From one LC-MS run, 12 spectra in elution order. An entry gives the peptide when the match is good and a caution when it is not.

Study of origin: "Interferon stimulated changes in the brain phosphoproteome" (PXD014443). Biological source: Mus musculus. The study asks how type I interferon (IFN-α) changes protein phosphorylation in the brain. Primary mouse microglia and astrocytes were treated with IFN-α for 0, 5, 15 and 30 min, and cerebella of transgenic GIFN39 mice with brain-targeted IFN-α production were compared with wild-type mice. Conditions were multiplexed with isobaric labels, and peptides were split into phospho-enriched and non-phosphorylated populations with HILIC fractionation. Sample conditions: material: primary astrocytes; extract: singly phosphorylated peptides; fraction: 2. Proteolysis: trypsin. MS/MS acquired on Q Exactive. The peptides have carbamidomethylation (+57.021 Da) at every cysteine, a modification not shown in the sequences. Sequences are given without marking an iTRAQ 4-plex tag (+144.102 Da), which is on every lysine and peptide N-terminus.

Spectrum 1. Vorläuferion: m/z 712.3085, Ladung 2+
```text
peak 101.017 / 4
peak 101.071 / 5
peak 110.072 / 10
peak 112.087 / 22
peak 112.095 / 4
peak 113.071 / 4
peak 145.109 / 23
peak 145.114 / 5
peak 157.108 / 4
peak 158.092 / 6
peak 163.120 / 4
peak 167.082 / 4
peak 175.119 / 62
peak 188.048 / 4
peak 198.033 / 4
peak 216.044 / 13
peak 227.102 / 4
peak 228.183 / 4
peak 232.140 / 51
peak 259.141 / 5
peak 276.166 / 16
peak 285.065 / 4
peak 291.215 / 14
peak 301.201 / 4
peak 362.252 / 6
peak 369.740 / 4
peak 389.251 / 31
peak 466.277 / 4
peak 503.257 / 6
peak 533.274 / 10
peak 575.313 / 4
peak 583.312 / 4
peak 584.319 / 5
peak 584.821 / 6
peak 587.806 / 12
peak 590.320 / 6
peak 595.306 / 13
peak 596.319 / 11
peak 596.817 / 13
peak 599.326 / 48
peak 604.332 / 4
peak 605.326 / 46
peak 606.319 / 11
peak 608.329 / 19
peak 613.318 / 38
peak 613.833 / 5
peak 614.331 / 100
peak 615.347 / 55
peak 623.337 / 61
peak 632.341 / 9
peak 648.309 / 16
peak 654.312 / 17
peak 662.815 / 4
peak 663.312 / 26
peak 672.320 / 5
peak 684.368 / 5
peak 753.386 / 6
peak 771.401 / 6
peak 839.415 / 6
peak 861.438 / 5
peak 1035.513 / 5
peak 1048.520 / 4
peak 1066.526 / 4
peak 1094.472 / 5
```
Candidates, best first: {"SS[Phospho]RSS[Phospho]PELTR": 0.50, "S[Phospho]SRSS[Phospho]PELTR": 0.40, "SSRS[Phospho]S[Phospho]PELTR": 0.05}
Annotated peaks, taking the likeliest candidate: y1 (175.119) | y2 (276.166) | y3 (389.251) | y5 (615.347) | b1 (232.140) | y1-H2O (157.108) | y1-NH3 (158.092) | y2-NH3 (259.141) | y6-H3PO4 (684.368) | y7-H3PO4 (771.401) | immonium R-NH3 (112.087) | intact tag (145.109)

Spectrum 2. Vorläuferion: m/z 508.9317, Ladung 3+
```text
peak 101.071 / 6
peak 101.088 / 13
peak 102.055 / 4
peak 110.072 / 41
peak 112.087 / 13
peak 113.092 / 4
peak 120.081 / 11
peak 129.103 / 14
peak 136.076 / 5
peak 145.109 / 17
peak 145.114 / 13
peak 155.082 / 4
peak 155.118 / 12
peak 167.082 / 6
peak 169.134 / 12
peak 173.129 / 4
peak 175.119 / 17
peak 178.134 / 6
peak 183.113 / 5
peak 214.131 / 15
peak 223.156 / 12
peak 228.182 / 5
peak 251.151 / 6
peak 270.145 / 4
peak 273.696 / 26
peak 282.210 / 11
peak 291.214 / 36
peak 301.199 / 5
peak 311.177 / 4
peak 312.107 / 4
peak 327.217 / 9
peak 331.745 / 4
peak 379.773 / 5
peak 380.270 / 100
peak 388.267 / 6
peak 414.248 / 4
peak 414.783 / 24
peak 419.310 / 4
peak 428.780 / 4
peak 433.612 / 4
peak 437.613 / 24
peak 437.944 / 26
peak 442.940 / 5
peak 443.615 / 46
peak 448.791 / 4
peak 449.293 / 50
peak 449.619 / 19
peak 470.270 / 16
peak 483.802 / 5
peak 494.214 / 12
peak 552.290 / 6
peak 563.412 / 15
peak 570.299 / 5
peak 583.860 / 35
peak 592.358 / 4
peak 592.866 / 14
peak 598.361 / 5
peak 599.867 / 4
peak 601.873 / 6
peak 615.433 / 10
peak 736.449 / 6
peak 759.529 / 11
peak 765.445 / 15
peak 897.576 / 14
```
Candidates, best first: {"S[Phospho]LSSS[Phospho]PVKK": 0.90}
Mods: phosphorylation on S1 and phosphorylation on S5
Elemental formula: C52[13C]9H111N14[15N]3O23P2
Intensity explained: 32%
Annotated peaks: y1 (291.214) | y2 (563.412) | y2++ (282.210) | y3++ (331.745) | y4 (759.529) | y4++ (380.270) | b1 (312.107) | y2-NH3++ (273.696) | y5-H3PO4++ (414.783) | b2-H3PO4 (327.217) | b3-H3PO4 (414.248) | b3-H2O (494.214) | intact tag (145.109)

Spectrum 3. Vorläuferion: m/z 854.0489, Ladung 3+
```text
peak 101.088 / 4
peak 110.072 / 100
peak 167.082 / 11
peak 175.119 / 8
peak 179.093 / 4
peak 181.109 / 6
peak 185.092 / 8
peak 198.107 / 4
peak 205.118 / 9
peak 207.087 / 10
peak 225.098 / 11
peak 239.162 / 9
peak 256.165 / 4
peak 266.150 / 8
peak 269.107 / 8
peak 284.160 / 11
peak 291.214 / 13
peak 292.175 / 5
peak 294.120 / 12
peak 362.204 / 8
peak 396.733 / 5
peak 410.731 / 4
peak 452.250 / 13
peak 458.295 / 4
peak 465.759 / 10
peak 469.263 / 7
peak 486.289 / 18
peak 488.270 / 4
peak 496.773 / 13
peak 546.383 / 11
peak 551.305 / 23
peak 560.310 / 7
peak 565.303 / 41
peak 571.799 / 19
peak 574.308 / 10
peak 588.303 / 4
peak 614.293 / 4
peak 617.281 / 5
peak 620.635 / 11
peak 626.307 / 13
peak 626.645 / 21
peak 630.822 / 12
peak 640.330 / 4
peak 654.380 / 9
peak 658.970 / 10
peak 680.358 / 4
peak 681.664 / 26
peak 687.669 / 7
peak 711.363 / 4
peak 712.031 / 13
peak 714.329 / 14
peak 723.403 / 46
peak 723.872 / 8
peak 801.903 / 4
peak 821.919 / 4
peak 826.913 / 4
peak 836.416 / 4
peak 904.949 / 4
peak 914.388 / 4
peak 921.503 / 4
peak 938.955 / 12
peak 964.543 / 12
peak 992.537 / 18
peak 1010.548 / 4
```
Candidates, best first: {"RGQPAS[Phospho]PTAHMVSHSHS[Phospho]PSVVS": 0.75, "RGQPAS[Phospho]PTAHMVSHS[Phospho]HSPSVVS": 0.15}
Annotated peaks, taking the likeliest candidate: y2 (205.118) | y5 (488.270) | b3 (486.289) | b4++ (292.175) | b5 (654.380) | b10++ (614.293) | b3-NH3 (469.263) | b6-H3PO4 (723.403) | b6-H3PO4++ (362.204) | b7-H3PO4++ (410.731) | b8-H3PO4 (921.503) | b9-H3PO4 (992.537) | b9-H3PO4++ (496.773) | b10-H3PO4++ (565.303) | b11-H3PO4++ (630.822) | b12-H3PO4++ (680.358) | b13-H3PO4++ (723.872) | a3 (458.295) | internal PS-H2O (167.082) | internal PS (185.092) | internal SH-H2O (207.087) | internal SH (225.098) | internal PSV-H2O (266.150) | internal HM (269.107) | internal PSV (284.160) | immonium H (110.072)

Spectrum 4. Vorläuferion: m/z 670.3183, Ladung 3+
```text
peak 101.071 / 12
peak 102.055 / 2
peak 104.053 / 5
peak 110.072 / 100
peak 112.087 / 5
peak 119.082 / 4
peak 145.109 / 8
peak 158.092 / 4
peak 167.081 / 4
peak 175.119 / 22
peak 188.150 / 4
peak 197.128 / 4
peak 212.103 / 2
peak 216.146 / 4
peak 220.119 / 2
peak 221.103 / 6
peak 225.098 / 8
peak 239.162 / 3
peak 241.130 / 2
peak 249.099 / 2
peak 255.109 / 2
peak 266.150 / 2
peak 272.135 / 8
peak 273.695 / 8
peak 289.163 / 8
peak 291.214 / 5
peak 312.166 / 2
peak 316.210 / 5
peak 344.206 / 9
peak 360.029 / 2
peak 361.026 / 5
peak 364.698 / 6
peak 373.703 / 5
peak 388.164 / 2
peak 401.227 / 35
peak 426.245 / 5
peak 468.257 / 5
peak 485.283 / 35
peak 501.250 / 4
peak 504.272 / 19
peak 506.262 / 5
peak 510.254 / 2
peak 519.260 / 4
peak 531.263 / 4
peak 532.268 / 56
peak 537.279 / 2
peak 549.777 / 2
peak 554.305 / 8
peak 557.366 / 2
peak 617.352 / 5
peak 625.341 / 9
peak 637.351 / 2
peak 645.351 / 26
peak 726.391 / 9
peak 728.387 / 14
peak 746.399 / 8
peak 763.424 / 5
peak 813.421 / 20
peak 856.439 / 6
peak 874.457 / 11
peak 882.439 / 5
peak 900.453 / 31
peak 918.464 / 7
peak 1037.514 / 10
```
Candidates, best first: {"AGAGMITQHSSTAS[Phospho]PVNR": 0.99}
Mods: phosphorylation on S14
Elemental formula: C76[13C]3H134N26[15N]O30PS
Intensity explained: 82%
Annotated peaks: y1 (175.119) | y2 (289.163) | y4 (485.283) | b1 (216.146) | b3 (344.206) | b4 (401.227) | b5 (532.268) | b6 (645.351) | b7 (746.399) | b8 (874.457) | b9++ (506.262) | b10++ (549.777) | y1-NH3 (158.092) | y2-NH3 (272.135) | y4-NH3 (468.257) | y5-H3PO4 (554.305) | y6-H3PO4 (625.341) | y7-H3PO4 (726.391) | y8-H3PO4 (813.421) | y9-H3PO4 (900.453) | y10-H3PO4 (1037.514) | y10-H3PO4++ (519.260) | b7-H2O (728.387) | a1 (188.150) | a3 (316.210) | a5 (504.272) | a6 (617.352) | internal PV (197.128) | internal HS (225.098) | immonium Q (101.071) | immonium M (104.053) | immonium H (110.072) | immonium R-NH3 (112.087) | intact tag (145.109)

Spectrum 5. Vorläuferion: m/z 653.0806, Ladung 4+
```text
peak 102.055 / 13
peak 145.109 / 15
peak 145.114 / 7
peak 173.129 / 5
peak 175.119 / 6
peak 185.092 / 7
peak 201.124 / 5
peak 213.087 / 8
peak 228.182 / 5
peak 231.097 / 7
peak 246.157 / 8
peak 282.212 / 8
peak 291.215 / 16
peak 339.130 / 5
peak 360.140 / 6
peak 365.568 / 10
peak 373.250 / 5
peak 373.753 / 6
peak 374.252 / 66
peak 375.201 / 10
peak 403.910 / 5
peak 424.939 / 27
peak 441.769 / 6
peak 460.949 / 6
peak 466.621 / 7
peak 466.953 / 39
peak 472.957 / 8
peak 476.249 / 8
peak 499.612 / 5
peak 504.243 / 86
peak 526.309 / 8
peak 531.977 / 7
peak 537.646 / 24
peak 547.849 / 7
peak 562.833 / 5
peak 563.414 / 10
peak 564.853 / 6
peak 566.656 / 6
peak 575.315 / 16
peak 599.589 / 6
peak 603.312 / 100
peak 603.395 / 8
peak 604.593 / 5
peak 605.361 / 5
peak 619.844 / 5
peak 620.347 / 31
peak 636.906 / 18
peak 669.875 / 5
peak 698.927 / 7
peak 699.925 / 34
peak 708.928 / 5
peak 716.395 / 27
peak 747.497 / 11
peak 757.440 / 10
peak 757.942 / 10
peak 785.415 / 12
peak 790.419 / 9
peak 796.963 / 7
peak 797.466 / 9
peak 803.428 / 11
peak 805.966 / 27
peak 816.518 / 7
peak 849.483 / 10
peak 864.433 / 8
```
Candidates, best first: {"TEEVLSPDGS[Phospho]PSKS[Phospho]PSKK": 0.60, "TEEVLS[Phospho]PDGSPSKS[Phospho]PSKK": 0.30}
Annotated peaks, taking the likeliest candidate: y1 (291.215) | y2 (563.414) | y2++ (282.212) | y4 (747.497) | y4++ (374.252) | b1 (246.157) | b2 (375.201) | b3 (504.243) | b4 (603.312) | b5 (716.395) | b6 (803.428) | y5-H3PO4 (816.518) | y8-H3PO4++ (636.906) | b6-H2O (785.415) | a3 (476.249) | a4 (575.315) | internal LS-CO (173.129) | internal SP (185.092) | internal LS (201.124) | internal PD (213.087) | immonium E (102.055) | intact tag (145.109)

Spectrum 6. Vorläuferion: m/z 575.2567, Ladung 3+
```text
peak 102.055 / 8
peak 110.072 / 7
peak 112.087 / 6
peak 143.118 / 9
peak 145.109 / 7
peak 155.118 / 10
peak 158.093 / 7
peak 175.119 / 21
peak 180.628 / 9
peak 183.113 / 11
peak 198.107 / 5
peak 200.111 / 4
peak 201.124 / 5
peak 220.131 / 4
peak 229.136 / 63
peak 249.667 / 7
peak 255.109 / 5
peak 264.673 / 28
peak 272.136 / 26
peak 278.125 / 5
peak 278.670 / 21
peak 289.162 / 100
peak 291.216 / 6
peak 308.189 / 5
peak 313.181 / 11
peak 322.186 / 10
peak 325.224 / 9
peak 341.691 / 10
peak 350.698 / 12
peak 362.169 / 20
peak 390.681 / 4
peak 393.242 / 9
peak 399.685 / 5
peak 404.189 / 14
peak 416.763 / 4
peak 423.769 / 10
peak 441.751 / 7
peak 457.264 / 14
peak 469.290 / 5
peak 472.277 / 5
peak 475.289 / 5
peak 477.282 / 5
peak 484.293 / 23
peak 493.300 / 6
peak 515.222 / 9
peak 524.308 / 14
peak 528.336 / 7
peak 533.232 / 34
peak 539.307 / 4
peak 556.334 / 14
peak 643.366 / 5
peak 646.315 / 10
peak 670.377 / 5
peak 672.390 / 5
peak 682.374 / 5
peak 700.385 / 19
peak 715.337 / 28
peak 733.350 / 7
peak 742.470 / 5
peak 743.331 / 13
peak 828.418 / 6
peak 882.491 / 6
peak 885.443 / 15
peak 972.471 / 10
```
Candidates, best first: {"RSS[Phospho]VSGIS[Phospho]LEDNR": 0.85, "RS[Phospho]SVSGIS[Phospho]LEDNR": 0.10}
Mods: phosphorylation on S3 and phosphorylation on S8
Elemental formula: C60[13C]3H112N21[15N]O30P2
Intensity explained: 63%
Annotated peaks, taking the likeliest candidate: y1 (175.119) | y2 (289.162) | y3 (404.189) | y4 (533.232) | y5 (646.315) | b3++ (278.125) | b6++ (399.685) | y1-NH3 (158.093) | y2-NH3 (272.136) | y4-H2O (515.222) | y6-H3PO4 (715.337) | y7-H3PO4 (828.418) | y8-H3PO4 (885.443) | y9-H3PO4 (972.471) | b3-H3PO4 (457.264) | b3-H3PO4++ (229.136) | b4-H3PO4 (556.334) | b4-H3PO4++ (278.670) | b5-H3PO4 (643.366) | b5-H3PO4++ (322.186) | b5-H2O++ (362.169) | b6-H3PO4 (700.385) | b6-H3PO4++ (350.698) | b6-H2O++ (390.681) | immonium E (102.055) | immonium R-NH3 (112.087) | intact tag (145.109)

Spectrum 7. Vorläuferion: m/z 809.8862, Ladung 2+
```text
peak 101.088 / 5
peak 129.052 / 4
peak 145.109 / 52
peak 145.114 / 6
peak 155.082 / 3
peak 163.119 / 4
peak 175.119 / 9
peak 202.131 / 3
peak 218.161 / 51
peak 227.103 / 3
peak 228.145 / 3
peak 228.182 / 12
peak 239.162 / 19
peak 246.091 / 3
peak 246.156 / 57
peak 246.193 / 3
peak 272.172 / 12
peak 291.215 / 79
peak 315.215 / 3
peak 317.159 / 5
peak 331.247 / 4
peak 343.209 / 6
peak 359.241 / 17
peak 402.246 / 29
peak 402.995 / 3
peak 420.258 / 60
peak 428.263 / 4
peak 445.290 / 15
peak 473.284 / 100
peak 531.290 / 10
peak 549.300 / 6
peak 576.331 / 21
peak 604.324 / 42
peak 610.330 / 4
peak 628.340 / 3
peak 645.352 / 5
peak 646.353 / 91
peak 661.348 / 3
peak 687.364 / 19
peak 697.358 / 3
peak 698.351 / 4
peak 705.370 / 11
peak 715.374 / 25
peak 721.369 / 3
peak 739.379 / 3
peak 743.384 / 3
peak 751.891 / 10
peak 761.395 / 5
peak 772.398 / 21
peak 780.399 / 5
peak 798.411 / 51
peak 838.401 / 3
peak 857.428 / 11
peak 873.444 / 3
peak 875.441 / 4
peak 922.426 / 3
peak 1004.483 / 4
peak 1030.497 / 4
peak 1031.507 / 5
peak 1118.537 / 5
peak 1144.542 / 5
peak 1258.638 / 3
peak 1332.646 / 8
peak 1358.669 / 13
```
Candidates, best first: {"TLNMTTS[Phospho]PEEK": 0.98}
Mods: phosphorylation on S7
Elemental formula: C59[13C]6H112N15[15N]2O26PS
Intensity explained: 70%
Annotated peaks: y1 (291.215) | y2 (420.258) | y3 (549.300) | y4 (646.353) | b1 (246.156) | b2 (359.241) | b3 (473.284) | b4 (604.324) | b5 (705.370) | y2-H2O (402.246) | y3-H2O (531.290) | y4-H2O (628.340) | y5-H3PO4 (715.374) | b5-H2O (687.364) | b7-H3PO4 (875.441) | a1 (218.161) | a2 (331.247) | a3 (445.290) | a4 (576.331) | internal PE (227.103) | internal NM (246.091) | intact tag (145.109)

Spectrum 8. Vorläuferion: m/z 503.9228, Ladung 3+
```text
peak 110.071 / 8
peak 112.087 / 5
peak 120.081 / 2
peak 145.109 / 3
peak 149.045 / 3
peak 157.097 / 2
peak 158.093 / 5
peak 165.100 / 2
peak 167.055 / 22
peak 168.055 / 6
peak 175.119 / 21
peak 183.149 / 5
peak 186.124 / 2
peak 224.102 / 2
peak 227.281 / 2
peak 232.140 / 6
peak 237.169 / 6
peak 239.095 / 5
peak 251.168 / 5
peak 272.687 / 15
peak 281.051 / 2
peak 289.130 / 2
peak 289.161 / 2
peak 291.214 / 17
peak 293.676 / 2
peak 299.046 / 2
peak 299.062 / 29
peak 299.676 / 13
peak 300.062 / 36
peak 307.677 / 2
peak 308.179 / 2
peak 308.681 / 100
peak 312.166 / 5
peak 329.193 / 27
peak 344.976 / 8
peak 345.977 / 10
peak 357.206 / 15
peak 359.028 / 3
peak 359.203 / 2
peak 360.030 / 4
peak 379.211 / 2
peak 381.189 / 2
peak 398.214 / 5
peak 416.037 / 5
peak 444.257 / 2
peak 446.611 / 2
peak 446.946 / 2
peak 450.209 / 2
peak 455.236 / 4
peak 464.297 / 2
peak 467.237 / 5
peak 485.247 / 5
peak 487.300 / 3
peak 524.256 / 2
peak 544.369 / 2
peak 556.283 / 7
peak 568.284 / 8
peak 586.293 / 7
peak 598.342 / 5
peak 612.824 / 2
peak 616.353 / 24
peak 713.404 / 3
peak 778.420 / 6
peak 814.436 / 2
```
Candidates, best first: {"RISDPLTSS[Phospho]PGR": 0.90, "RISDPLTS[Phospho]SPGR": 0.05}
Mods: phosphorylation on S9
Elemental formula: C57[13C]3H105N19[15N]O23P
Intensity explained: 49%
Annotated peaks, taking the likeliest candidate: y1 (175.119) | y2 (232.140) | y3 (329.193) | y3++ (165.100) | b3++ (251.168) | b4 (616.353) | b4++ (308.681) | b5 (713.404) | b5++ (357.206) | y1-NH3 (158.093) | y3-NH3 (312.166) | y4-H3PO4 (398.214) | y5-H3PO4 (485.247) | y6-H3PO4 (586.293) | b4-H2O (598.342) | b4-H2O++ (299.676) | immonium R-NH3 (112.087) | intact tag (145.109)

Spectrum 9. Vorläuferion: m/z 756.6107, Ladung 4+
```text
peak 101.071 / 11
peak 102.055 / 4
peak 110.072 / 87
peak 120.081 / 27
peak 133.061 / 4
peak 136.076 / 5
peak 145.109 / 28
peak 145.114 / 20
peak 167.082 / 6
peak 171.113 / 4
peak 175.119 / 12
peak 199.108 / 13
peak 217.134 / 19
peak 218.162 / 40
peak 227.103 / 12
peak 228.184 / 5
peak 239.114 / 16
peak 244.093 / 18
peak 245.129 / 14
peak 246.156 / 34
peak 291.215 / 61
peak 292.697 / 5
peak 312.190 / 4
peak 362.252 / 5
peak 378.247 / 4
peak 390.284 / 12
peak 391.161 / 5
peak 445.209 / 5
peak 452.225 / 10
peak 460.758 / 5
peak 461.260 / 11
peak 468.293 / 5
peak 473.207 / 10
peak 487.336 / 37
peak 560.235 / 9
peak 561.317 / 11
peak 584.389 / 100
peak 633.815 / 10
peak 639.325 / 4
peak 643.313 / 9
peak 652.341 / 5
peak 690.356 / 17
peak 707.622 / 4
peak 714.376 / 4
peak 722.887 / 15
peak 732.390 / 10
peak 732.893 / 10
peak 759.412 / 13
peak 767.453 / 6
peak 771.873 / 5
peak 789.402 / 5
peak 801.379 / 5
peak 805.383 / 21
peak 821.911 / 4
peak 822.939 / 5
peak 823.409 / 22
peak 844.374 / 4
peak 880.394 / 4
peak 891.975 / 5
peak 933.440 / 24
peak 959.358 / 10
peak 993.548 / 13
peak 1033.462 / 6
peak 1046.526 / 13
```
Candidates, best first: {"TPFAEDQLHTVPERS[Phospho]PENS[Phospho]PPVK": 0.75, "TPFAEDQLHT[Phospho]VPERSPENS[Phospho]PPVK": 0.20}
Annotated peaks, taking the likeliest candidate: y1 (291.215) | y2 (390.284) | y3 (487.336) | y4 (584.389) | y4++ (292.697) | b1 (246.156) | b4 (561.317) | b5 (690.356) | b6 (805.383) | b7 (933.440) | b8 (1046.526) | y6-H3PO4 (767.453) | y8-H3PO4 (993.548) | y12-H3PO4++ (771.873) | b10-H2O++ (633.815) | a1 (218.162) | internal PE-CO (199.108) | internal PF-CO (217.134) | internal PE (227.103) | internal HT (239.114) | internal DQ (244.093) | internal PF (245.129) | internal PFAE (445.209) | internal PFAED (560.235) | immonium Q (101.071) | immonium E (102.055) | immonium H (110.072) | immonium F (120.081) | intact tag (145.109)

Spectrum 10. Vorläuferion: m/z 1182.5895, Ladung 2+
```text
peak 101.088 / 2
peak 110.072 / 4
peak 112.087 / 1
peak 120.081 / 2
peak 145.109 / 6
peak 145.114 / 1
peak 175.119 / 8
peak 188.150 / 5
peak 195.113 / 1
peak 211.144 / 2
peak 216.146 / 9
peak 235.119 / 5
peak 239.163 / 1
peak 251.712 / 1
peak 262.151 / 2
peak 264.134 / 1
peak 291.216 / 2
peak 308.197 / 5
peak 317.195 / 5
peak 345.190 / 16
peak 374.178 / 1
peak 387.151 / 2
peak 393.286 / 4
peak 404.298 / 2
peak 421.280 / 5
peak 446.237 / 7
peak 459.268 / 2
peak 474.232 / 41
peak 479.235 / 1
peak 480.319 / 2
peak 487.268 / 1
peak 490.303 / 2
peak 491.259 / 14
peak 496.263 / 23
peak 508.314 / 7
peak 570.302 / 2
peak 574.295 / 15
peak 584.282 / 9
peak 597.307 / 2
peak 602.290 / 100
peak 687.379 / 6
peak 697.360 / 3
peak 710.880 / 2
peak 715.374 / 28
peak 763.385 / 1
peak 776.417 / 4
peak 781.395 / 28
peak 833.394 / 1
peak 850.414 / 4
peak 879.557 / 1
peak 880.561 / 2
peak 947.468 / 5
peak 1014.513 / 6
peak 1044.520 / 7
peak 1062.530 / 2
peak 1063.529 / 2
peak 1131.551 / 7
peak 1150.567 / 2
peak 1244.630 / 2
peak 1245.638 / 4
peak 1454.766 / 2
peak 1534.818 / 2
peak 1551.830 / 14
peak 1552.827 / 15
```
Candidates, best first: {"AEEQLPPLLSPPS[Phospho]PSTPHSR": 0.95}
Mods: phosphorylation on S13
Elemental formula: C98[13C]3H163N27[15N]O35P
Intensity explained: 86%
Annotated peaks: y1 (175.119) | y2 (262.151) | y4 (496.263) | y5 (597.307) | y7 (781.395) | b1 (216.146) | b2 (345.190) | b3 (474.232) | b4 (602.290) | b5 (715.374) | y4-NH3 (479.235) | y7-H2O (763.385) | y8-H3PO4 (850.414) | y9-H3PO4 (947.468) | y10-H3PO4 (1044.520) | y11-H3PO4 (1131.551) | y12-H3PO4 (1244.630) | y14-H3PO4 (1454.766) | y15-H3PO4 (1551.830) | y15-H3PO4++ (776.417) | b4-H2O (584.282) | b5-H2O (697.360) | a1 (188.150) | a2 (317.195) | a3 (446.237) | a4 (574.295) | a5 (687.379) | internal PP (195.113) | internal LP (211.144) | internal PH (235.119) | internal LPP (308.197) | internal EEQ (387.151) | internal LPPL (421.280) | internal PPLLS (508.314) | immonium H (110.072) | immonium R-NH3 (112.087) | intact tag (145.109) | y15-H3PO4 isotope (1552.827)

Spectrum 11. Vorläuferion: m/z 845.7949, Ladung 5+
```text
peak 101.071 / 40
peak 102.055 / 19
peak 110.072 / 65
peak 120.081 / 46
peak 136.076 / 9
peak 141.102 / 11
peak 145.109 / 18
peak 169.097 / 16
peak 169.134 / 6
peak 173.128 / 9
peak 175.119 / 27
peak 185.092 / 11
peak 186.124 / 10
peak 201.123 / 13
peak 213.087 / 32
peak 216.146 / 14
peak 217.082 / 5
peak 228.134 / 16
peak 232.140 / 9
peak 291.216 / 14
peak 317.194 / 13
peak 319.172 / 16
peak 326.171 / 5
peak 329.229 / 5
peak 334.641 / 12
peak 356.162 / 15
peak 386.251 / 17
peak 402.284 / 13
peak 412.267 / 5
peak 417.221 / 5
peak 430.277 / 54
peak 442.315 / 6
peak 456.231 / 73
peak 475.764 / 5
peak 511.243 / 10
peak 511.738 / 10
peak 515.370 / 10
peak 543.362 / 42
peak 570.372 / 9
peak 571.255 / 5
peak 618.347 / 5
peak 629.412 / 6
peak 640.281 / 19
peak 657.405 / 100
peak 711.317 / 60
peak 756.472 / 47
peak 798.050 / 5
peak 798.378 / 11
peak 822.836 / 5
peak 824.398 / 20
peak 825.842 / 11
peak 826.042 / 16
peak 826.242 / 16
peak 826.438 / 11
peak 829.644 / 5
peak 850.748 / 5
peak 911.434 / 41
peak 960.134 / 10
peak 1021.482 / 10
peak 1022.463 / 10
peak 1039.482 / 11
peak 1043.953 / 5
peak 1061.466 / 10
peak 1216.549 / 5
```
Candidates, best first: {"ATLLNVPDLS[Phospho]DSIHSANASERDDISEIQSLAS[Phospho]DHSGR": 0.25, "ATLLNVPDLSDS[Phospho]IHSANASERDDISEIQSLAS[Phospho]DHSGR": 0.20, "ATLLNVPDLSDSIHS[Phospho]ANASERDDISEIQSLAS[Phospho]DHSGR": 0.15, "ATLLNVPDLSDSIHSANAS[Phospho]ERDDISEIQSLAS[Phospho]DHSGR": 0.15, "another sequence or form": 0.25}
Annotated peaks, taking the likeliest candidate: y1 (175.119) | y2 (232.140) | y3 (319.172) | y4 (456.231) | y5 (571.255) | b1 (216.146) | b2 (317.194) | b3 (430.277) | b4 (543.362) | b5 (657.405) | b6 (756.472) | y6-H3PO4 (640.281) | y7-H3PO4 (711.317) | y7-H3PO4++ (356.162) | y8-H3PO4 (824.398) | y9-H3PO4 (911.434) | y10-H3PO4 (1039.482) | b3-H2O (412.267) | a3 (402.284) | a4 (515.370) | a5 (629.412) | internal SI-CO (173.128) | internal PD-CO (185.092) | internal SI (201.123) | internal PD (213.087) | internal SE (217.082) | internal LN (228.134) | internal PDL (326.171) | immonium Q (101.071) | immonium E (102.055) | immonium H (110.072) | intact tag (145.109)

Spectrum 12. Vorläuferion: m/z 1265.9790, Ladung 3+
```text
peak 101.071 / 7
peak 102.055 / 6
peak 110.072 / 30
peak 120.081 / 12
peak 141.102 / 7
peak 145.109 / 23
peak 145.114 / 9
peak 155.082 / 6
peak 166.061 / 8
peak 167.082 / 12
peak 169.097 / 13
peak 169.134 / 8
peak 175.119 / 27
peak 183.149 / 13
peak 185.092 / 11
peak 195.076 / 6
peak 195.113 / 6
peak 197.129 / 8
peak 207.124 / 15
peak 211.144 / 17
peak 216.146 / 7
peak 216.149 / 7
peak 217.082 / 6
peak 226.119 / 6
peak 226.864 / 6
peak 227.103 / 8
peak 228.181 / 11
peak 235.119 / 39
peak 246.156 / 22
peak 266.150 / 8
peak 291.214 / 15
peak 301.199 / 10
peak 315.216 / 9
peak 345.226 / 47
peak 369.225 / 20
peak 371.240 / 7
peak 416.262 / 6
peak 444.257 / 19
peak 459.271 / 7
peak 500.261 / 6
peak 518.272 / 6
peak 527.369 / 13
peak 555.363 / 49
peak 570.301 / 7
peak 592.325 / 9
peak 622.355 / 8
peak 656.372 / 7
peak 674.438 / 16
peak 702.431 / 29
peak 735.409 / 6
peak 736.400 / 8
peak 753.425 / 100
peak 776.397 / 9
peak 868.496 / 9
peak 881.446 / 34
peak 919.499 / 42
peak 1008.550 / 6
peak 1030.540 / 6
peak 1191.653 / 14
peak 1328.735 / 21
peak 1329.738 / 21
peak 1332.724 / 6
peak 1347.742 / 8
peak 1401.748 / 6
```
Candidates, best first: {"TVPLFPHPS[Phospho]VPSLSPTESKPALQPS[Phospho]PPTSPVR": 0.50, "TVPLFPHPSVPSLS[Phospho]PTESKPALQPS[Phospho]PPTSPVR": 0.20, "TVPLFPHPSVPS[Phospho]LSPTESKPALQPS[Phospho]PPTSPVR": 0.10, "another sequence or form": 0.20}
Annotated peaks, taking the likeliest candidate: y1 (175.119) | y3 (371.240) | y6 (656.372) | y7 (753.425) | b1 (246.156) | b2 (345.226) | b4 (555.363) | b5 (702.431) | y7-H2O (735.409) | y7-NH3 (736.400) | y9-H3PO4 (919.499) | y13-H3PO4 (1328.735) | a4 (527.369) | a5 (674.438) | internal PA-CO (141.102) | internal PS-H2O (167.082) | internal PA (169.097) | internal VP-CO (169.134) | internal PL-CO (183.149) | internal PS (185.092) | internal PP (195.113) | internal VP (197.129) | internal PH-CO (207.124) | internal PL (211.144) | internal ES (217.082) | internal QP (226.119) | internal PH (235.119) | internal PLFPH (592.325) | immonium Q (101.071) | immonium E (102.055) | immonium H (110.072) | immonium F (120.081) | intact tag (145.109) | y13-H3PO4 isotope (1329.738)